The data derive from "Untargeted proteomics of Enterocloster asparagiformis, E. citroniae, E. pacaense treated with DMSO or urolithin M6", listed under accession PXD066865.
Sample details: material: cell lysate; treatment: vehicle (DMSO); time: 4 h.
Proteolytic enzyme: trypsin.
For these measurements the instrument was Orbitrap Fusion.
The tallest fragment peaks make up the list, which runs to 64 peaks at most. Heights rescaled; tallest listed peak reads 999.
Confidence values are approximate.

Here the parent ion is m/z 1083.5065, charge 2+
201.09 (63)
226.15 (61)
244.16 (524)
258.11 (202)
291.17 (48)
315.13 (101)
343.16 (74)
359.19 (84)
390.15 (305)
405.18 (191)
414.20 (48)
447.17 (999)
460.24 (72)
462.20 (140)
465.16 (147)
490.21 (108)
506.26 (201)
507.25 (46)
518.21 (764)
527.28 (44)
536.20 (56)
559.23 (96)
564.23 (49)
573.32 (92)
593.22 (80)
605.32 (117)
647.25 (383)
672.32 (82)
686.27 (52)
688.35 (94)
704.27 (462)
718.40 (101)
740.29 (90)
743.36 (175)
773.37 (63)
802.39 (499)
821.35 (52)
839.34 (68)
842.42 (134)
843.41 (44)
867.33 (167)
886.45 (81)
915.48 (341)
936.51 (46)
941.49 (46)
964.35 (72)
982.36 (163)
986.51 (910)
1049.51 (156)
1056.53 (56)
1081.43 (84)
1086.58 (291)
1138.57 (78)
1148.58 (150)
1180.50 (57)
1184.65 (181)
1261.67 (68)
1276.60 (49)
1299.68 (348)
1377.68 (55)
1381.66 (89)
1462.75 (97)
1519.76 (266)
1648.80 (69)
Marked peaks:
y2 244.16
y3 359.19
y4 460.24
y5 573.32
y6 688.35
y7 802.39
y8 915.48
y9 986.51
y11 1184.65
y12 1299.68
y13 1462.75
y14 1519.76
y15 1648.80
b3 390.15
b4 447.17
b5 518.21
b6 647.25
b7 704.27
b8 867.33
b9 982.36
b10 1081.43
b11 1180.50
y2-H2O 226.15
b7-H2O 686.27
b9-H2O 964.35
a5 490.21
a8 839.34
internal AE 201.09
internal GAE 258.11
internal GAEG 315.13
internal IND 343.16
internal FGAE 405.18
internal AIND 414.20
internal EGYD 465.16
Best match: [Gln->pyro-Glu]-QMFGAEGYDVVAINDLTDPK
Confidence: 0.99
Other candidates: none
Modifications: cyclisation to pyroglutamate on the N-terminus
Theoretical neutral mass: 2164.9987 Da
Error: -0.1 ppm
Bonds covered: 16 of 19
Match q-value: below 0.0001
Precursor neutral mass: 2164.998 Da
Probably mixed in: KADDLTELYVIDYTNLNESDFALVNTSGK, 3+, precursor 1083.53. Ions: y3 291.17, y5 506.26, b7 773.37, b8 886.45, y9 936.51, b9 1049.51, y11 1138.57, b10 1148.58, b11 1261.67, y13 1381.66